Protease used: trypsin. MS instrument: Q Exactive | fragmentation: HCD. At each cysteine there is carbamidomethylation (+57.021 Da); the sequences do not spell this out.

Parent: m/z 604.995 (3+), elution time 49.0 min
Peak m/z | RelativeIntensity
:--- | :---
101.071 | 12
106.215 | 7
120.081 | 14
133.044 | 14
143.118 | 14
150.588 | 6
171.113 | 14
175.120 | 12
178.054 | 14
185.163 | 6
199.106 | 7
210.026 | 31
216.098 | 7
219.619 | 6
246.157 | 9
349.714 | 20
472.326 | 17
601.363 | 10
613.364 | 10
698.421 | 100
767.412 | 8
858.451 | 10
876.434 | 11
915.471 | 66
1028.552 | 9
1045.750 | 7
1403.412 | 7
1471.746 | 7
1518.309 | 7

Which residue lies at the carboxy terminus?
Arginine (R).

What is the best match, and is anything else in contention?
#1 VAASQLNTLGCPELIAR: very strong, 99%

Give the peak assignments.
175.12	y1
246.16	y2
472.33	y4
601.36	y5
698.42	y6
349.71	y6^2
858.45	y7
915.47	y8
1028.55	y9
171.11	b2
767.41	b8-18
143.12	a2
216.10	internal-SQ
101.07	imm Q
133.04	imm C(cam)